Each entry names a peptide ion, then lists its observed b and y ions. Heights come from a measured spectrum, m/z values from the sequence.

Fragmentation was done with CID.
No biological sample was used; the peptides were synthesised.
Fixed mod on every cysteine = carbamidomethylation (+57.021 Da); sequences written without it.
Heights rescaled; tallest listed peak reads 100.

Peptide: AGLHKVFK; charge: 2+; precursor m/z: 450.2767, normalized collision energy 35
753.441[100] "b7"
414.758[77] "y7²⁺"
658.404[67] "y5"
606.372[62] "b6"
386.247[61] "y6²⁺"
377.224[60] "b7²⁺"
771.488[55] "y6"
393.250[54] "y3"
329.705[51] "y5²⁺"
379.209[48] "b4"
521.345[48] "y4"
294.181[42] "y2"
507.304[32] "b5"
129.066[29] "b2"
147.113[27] "y1"
242.150[11] "b3"
303.690[5] "b6²⁺"
254.156[3] "b5²⁺"
261.176[3] "y4²⁺"
828.509[2] "y7"

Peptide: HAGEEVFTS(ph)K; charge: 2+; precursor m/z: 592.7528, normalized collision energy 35
209.103[100] "b2"
976.402[95] "y8"
562.227[51] "y4"
770.347[37] "b7"
524.210[35] "b5"
623.278[30] "b6"
1047.439[27] "y9"
661.296[24] "y5"
395.167[23] "b4"
871.394[18] "b8"
436.201[12] "b8²⁺"
415.159[10] "y3"
790.338[10] "y6"
314.111[7] "y2"
266.125[5] "b3"
488.705[5] "y8²⁺"
519.700[5] "b9²⁺"
1038.393[4] "b9"
312.143[3] "b6²⁺"
460.194[3] "y7²⁺"
919.381[2] "y7"

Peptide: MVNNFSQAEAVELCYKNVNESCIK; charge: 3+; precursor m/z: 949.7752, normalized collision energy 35
1121.528[100] "y19²⁺"
1309.105[36] "y22²⁺"
1195.062[32] "y20²⁺"
1013.982[27] "y17²⁺"
1252.083[23] "y21²⁺"
1078.012[19] "y18²⁺"
913.942[17] "y15²⁺"
978.464[16] "y16²⁺"
606.270[9] "b5"
764.368[7] "y12²⁺"
828.890[7] "y13²⁺"
878.424[6] "y14²⁺"
750.345[5] "y6"
821.361[4] "b7"
849.413[4] "y7"
892.398[4] "b8"
1254.615[4] "y10"
1358.639[4] "y23²⁺"
507.260[3] "y4"
707.826[3] "y11²⁺"
963.456[3] "y8"
345.159[2] "b3"
459.202[2] "b4"
636.302[2] "y5"
693.302[2] "b6"
1021.441[2] "b9"
1091.551[2] "y9"
1092.478[2] "b10"
1191.546[2] "b11"
1351.106[2] "b23²⁺"
482.232[1] "y8²⁺"
546.279[1] "y9²⁺"
627.811[1] "y10²⁺"
1049.490[1] "b18²⁺"
1106.512[1] "b19²⁺"
1294.564[1] "b22²⁺"
1656.772[1] "y13"

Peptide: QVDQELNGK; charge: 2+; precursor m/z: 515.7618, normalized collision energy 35
803.389[100] "y7"
318.177[82] "y3"
431.261[75] "y4"
560.304[73] "y5"
402.198[58] "y7²⁺"
204.134[33] "y2"
228.134[23] "b2"
688.362[22] "y6"
713.346[13] "b6"
884.411[13] "b8"
344.685[12] "y6²⁺"
471.220[12] "b4"
343.161[10] "b3"
600.262[8] "b5"
451.733[7] "y8²⁺"
827.389[7] "b7"
902.458[5] "y8"
216.134[3] "y4²⁺"

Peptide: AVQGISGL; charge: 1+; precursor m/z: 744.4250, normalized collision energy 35
469.277[100] "b5"
556.309[71] "b6"
574.320[62] "y6"
613.330[45] "b7"
356.193[31] "b4"
446.261[14] "y5"
299.171[12] "b3"
276.155[5] "y3"
389.239[2] "y4"
673.388[2] "y7"

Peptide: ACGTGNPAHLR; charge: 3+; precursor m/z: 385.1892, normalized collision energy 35
461.746[100] "y9²⁺"
232.075[13] "b2"
297.180[6] "y5²⁺"
425.262[4] "y3"
433.682[4] "b9²⁺"
541.762[4] "y10²⁺"
593.352[3] "y5"
561.209[1] "b6"

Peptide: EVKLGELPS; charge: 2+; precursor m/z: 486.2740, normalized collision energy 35
203.103[100] "y2"
316.187[98] "y3"
769.445[20] "b7"
743.430[16] "y7"
615.335[10] "y6"
656.361[8] "b6"
372.219[6] "y7²⁺"
229.118[5] "b2"
433.753[5] "b8²⁺"
502.251[4] "y5"
357.213[2] "b3"
470.297[2] "b4"
445.229[1] "y4"